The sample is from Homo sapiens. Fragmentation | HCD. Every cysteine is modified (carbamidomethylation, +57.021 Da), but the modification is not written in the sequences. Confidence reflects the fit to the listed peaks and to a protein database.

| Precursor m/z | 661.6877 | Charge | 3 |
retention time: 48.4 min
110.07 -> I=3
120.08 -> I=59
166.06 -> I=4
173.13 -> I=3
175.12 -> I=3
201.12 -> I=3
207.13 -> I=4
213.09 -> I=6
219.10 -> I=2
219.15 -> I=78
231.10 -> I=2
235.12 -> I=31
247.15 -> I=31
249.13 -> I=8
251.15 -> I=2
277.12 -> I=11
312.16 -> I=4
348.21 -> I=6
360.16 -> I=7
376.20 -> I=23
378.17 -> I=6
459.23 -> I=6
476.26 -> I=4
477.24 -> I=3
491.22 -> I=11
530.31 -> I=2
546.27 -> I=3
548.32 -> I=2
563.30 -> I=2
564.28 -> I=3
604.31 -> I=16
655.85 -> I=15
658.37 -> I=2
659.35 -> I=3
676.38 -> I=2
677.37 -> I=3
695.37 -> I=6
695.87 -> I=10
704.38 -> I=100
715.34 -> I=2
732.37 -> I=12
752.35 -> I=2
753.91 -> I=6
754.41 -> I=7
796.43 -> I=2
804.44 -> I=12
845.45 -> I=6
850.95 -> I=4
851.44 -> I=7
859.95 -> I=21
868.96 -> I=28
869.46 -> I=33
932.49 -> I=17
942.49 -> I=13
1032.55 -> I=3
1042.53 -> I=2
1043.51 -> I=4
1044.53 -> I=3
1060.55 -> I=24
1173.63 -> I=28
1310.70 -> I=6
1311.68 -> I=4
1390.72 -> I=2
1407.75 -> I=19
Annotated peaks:
110.07: imm(H)
120.08: imm(F)
173.13: TV-CO internal
175.12: y1
201.12: TV internal
207.13: PH-CO internal
213.09: ET-H2O internal
219.15: a2
231.10: ET internal
235.12: PH internal
247.15: b2
249.13: FE-CO internal
251.15: HL internal
277.12: FE internal
348.21: PHL internal
360.16: FET-H2O internal
376.20: y3
378.17: FET internal
459.23: b4-H2O
476.26: PHLQ internal
477.24: b4
491.22: y4
563.30: PHLQS internal
604.31: y5
655.85: y11++
676.38: PHLQSL internal
695.37: y12-H2O++
695.87: y12-NH3++
704.38: y12++
715.34: y6-NH3
732.37: y6
753.91: y13++
754.41: y13++ iso1
804.44: b14++
845.45: y7
859.95: y15-H2O++
868.96: y15++
869.46: y15++ iso1
932.49: y8
942.49: y16++
1042.53: y9-H2O
1043.51: y9-NH3
1060.55: y9
1173.63: y10
1310.70: y11
1390.72: y12-NH3
1407.75: y12
Candidate: VFETVPHLQSLQLDSNR - 0.99
PTMs: none | Molecular formula: C87H139N25O28 | Theoretical neutral mass: 1982.0221 Da | Share of listed intensity explained: 93% | Protein: Leucine-rich repeat transmembrane neuronal protein 1 (LRRTM1, Q86UE6) | Protein positions: 275-291